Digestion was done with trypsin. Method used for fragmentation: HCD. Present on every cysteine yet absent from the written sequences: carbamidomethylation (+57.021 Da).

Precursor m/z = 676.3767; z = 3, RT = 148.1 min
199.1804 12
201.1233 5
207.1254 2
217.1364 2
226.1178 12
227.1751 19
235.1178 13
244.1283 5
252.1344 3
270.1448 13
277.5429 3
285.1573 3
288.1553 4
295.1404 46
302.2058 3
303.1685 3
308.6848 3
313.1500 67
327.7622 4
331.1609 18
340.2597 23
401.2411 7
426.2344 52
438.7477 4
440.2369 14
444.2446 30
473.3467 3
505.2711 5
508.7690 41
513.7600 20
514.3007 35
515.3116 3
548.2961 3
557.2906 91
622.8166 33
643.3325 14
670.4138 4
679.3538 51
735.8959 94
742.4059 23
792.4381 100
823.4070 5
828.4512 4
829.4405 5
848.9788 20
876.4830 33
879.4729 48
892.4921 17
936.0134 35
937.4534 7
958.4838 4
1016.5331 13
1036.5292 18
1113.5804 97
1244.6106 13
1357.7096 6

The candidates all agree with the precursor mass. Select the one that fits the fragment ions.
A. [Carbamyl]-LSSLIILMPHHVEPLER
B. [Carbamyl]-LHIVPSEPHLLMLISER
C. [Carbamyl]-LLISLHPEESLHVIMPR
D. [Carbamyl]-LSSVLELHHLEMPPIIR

Choice A ([Carbamyl]-LSSLIILMPHHVEPLER). Match counts for b and y ions: 22 for A, 1 for B, 2 for C and 5 for D.

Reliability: secure
Peak labels: 514.3007 y4, 643.3325 y5, 742.4059 y6, 879.4729 y7, 440.2369 y7 2+, 1016.5331 y8, 508.7690 y8 2+, 1113.5804 y9, 557.2906 y9 2+, 1244.6106 y10, 622.8166 y10 2+, 1357.7096 y11, 679.3538 y11 2+, 735.8959 y12 2+, 792.4381 y13 2+, 848.9788 y14 2+, 892.4921 y15 2+, 936.0134 y16 2+, 244.1283 b2, 331.1609 b3, 444.2446 b4, 670.4138 b6, 548.2961 y9-H2O 2+, 226.1178 b2-H2O, 313.1500 b3-H2O, 426.2344 b4-H2O, 303.1685 a3, 199.1804 internal LI-CO, 201.1233 internal SL, 207.1254 internal PH-CO, 227.1751 internal LI, 235.1178 internal PH, 270.1448 internal SSL-H2O, 288.1553 internal SSL, 340.2597 internal LII, 401.2411 internal SSLI